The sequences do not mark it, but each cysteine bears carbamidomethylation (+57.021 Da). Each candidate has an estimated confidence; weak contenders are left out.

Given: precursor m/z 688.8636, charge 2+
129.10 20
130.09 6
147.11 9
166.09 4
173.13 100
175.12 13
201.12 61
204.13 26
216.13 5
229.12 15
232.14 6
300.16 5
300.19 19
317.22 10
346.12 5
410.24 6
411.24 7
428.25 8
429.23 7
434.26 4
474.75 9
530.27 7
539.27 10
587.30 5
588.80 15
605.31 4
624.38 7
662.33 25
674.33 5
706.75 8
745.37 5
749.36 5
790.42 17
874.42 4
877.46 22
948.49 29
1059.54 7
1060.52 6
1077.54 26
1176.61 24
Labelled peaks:
147.11  y1
204.13  y2
317.22  y3
605.31  y5
662.33  y6
790.42  y7
877.46  y8
948.49  y9
474.75  y9 2+
1077.54  y10
539.27  y10 2+
1176.61  y11
588.80  y11 2+
201.12  b2
300.19  b3
429.23  b4
587.30  b6
1060.52  b10
129.10  y1-H2O
130.09  y1-NH3
428.25  y4-NH3
1059.54  y10-H2O
530.27  y10-H2O 2+
173.13  a2
216.13  internal SK
229.12  internal VE
300.16  internal VEA
346.12  internal GCQ
Interpretation: SIVEASKGCQLGK, 99%
Mods: only the fixed ones; Chemical formula: C57H101N17O20S; Monoisotopic mass: 1375.7129 Da; Precursor error: -0.2 ppm; Protein match: E3 ubiquitin-protein ligase TRIM63 (TRIM63, Q969Q1); Taxon: Homo sapiens; Observed mass: 1375.713 Da; Order taken from the database: S1-I2, C9-Q10

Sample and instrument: Sample organism: Homo sapiens. Experimental condition: clinical group: histologically normal; time: fetal; material: heart; extract: basic reversed-phase peptide fractionation; method: basic reversed-phase fractionation, LTQ Orbitrap Elite; fraction: 22. Cleavage enzyme: trypsin. Fragmentation technique: HCD.